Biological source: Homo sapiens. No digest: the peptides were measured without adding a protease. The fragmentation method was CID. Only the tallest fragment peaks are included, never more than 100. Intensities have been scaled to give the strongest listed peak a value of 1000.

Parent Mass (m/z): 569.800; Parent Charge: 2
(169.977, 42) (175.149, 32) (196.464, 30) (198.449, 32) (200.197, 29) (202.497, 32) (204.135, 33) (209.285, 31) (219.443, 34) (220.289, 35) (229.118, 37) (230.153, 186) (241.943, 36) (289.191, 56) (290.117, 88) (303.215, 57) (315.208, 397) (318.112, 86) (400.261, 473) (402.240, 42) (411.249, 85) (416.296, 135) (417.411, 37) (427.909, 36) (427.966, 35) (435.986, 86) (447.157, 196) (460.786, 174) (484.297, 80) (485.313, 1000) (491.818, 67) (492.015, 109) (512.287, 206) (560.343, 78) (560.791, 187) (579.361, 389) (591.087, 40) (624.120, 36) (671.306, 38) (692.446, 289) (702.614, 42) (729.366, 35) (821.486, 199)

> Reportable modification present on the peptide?
None to report.

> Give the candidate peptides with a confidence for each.
DCVEIYIKR
How sure: near certain
Other possibilities: none in contention

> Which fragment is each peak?
290.12: a3, 303.22: y2, 318.11: b3, 402.24: y6-H2O++, 411.25: y6++, 416.30: y3, 447.16: b4, 460.79: y7++, 512.29: y8++, 560.79: precursor-H2O++, 579.36: y4, 692.45: y5, 821.49: y6

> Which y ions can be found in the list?
y2, y3, y4, y5, y6, y7 and y8.

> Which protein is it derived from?
L-selectin (SELL, P14151), residues 127 to 135 (not unique: other genes encoding it, 1).

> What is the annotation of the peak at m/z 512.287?
Peak m/z 512.287 -> y8++: the last 8 residues (CVEIYIKR), charge 2+.

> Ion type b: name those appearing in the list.
b3 and b4.